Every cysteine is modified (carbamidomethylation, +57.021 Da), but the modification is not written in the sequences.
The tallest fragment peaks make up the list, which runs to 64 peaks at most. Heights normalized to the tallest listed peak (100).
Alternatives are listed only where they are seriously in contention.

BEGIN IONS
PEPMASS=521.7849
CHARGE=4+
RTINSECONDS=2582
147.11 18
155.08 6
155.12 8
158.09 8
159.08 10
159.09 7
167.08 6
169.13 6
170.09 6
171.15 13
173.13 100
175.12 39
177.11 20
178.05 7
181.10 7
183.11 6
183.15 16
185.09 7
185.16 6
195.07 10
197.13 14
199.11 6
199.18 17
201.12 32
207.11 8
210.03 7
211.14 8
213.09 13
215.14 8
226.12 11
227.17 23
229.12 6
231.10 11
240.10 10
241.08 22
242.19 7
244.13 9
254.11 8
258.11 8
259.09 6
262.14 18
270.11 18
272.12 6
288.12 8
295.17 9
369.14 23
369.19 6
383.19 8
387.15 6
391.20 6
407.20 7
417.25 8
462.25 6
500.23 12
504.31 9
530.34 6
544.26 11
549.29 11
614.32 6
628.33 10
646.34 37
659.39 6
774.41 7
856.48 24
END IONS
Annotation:
* 147.11 = y1
* 173.13 = a2
* 183.11 = b2-H2O
* 201.12 = b2
* 244.13 = y2-H2O
* 254.11 = int. PSS-H2O
* 262.14 = y2
* 270.11 = int. GTE-H2O
* 272.12 = int. PSS
* 288.12 = int. GTE
* 369.14 = int. EEQ-H2O
* 387.15 = int. EEQ
* 462.25 = y4
* 500.23 = int. IEEQ
* 549.29 = y5
* 628.33 = y6-H2O
* 646.34 = y6
* 856.48 = y8
Putative peptide: SIEEQLGTEIKPIPSSIDK [0.90]
Chemical formula: C91H154N22O33; Monoisotopic mass: 2083.1049 Da; Precursor error: +2.7 ppm; Share of listed intensity explained: 44%; Cleavages seen: 7 of 18; Observed mass: 2083.110 Da

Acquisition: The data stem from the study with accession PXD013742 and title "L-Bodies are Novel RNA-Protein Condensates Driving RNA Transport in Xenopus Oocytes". The material is from Xenopus laevis. Sample conditions: material: oocyte lysate, cross-linked, size-exclusion void-volume fractions; time: stage II oocyte. Digestion protease: trypsin. The data come from Q Exactive.